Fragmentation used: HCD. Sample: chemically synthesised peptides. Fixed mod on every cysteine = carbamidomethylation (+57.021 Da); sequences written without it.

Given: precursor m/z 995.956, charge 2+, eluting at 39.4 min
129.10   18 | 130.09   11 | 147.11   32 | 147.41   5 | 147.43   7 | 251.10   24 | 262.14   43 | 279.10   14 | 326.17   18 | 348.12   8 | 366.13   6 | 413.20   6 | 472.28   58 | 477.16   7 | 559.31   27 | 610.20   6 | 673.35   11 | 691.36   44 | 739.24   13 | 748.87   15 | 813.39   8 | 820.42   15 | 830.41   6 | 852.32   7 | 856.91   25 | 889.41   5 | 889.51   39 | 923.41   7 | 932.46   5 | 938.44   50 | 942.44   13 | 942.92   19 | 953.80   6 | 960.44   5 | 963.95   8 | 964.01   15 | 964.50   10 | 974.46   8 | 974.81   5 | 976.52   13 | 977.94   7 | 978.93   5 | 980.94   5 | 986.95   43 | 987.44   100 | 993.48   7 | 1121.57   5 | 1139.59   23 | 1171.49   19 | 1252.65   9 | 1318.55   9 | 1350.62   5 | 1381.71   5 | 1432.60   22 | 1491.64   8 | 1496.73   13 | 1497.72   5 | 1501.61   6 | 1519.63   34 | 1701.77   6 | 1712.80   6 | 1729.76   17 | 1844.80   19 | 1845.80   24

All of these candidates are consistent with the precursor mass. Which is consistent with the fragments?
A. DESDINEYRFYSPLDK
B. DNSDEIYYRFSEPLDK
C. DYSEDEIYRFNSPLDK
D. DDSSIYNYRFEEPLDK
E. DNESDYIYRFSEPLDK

DYSEDEIYRFNSPLDK, listed as C.

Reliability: 99%
Peak identities: 147.11 y(1), 262.14 y(2), 472.28 y(4), 559.31 y(5), 673.35 y(6), 820.42 y(7), 976.52 y(8), 1139.59 y(9), 1252.65 y(10), 1381.71 y(11), 691.36 y(11)++, 1496.73 y(12), 748.87 y(12)++, 813.39 y(13)++, 1712.80 y(14), 856.91 y(14)++, 938.44 y(15)++, 279.10 b(2), 366.13 b(3), 610.20 b(5), 739.24 b(6), 852.32 b(7), 1171.49 b(9), 1318.55 b(10), 1432.60 b(11), 1519.63 b(12), 1729.76 b(14), 1844.80 b(15), 129.10 y(1)-H2O, 130.09 y(1)-NH3, 1121.57 y(9)-H2O, 348.12 b(3)-H2O, 477.16 b(4)-H2O, 1501.61 b(12)-H2O, 251.10 a(2), 1491.64 a(12), 1701.77 a(14), 986.95 precursor-H2O++, 987.44 precursor-NH3++, 326.17 int(PLD), 413.20 int(SPLD), 1845.80 b(15) M+1